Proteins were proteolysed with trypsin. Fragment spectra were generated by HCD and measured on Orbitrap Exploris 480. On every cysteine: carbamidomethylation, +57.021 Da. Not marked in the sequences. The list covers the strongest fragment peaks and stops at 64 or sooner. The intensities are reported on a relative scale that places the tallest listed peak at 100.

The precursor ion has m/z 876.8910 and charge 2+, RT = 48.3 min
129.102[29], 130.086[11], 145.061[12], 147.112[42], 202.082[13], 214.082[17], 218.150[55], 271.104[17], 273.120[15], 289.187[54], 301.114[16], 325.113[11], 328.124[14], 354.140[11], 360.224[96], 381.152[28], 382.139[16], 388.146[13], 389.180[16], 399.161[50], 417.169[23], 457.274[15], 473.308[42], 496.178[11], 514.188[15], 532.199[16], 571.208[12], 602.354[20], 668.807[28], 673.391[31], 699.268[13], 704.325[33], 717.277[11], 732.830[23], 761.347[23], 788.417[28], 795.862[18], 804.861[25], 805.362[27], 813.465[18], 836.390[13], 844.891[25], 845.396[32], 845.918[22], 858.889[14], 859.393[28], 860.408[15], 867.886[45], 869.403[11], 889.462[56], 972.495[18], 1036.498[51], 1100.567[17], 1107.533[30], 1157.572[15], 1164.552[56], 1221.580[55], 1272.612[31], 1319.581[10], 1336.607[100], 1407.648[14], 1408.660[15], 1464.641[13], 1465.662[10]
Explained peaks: {"y_1-H2O": 129.10, "y_1-NH3": 130.09, "b_2": 145.06, "y_1": 147.11, "internal SGG": 202.08, "b_3-H2O": 214.08, "y_2": 218.15, "b_4-H2O": 271.10, "internal SGGA": 273.12, "y_3": 289.19, "internal GGAN[+0.9840]": 301.11, "b_5-H2O": 328.12, "y_4": 360.22, "a_6": 389.18, "b_6-H2O": 399.16, "b_6": 417.17, "y_5": 473.31, "b_7-H2O": 514.19, "b_7": 532.20, "b_8-H2O": 571.21, "y_6": 602.35, "y_14 2+": 668.81, "y_7": 673.39, "b_10-H2O": 699.27, "y_15 2+": 704.33, "b_10": 717.28, "y_16 2+": 732.83, "y_17 2+": 761.35, "y_8": 788.42, "y_18-H2O 2+": 795.86, "y_18 2+": 804.86, "y_18 2+ isotope": 805.36, "parent-CH4SO 2+": 844.89, "parent-CH4SO 2+ isotope": 845.40, "parent-H2O 2+": 867.89, "y_9": 889.46, "y_10-CH4SO": 972.50, "y_10": 1036.50, "y_11": 1107.53, "y_13-CH4SO": 1157.57, "y_12": 1164.55, "y_13": 1221.58, "y_14-CH4SO": 1272.61, "y_14-NH3": 1319.58, "y_14": 1336.61, "y_15": 1407.65, "y_15 isotope": 1408.66, "y_16": 1464.64}
Possible identities:
1) GSSGGAN[+0.9840]GGAM[+15.9949]TDAEIAAAK 99%
Modified residues: deamidation on N7 and oxidation on M11 | Calculated monoisotopic mass: 1751.7632 Da | Precursor error: +2.4 ppm | Share of listed intensity explained: 85% | Order taken from the database: G1-S2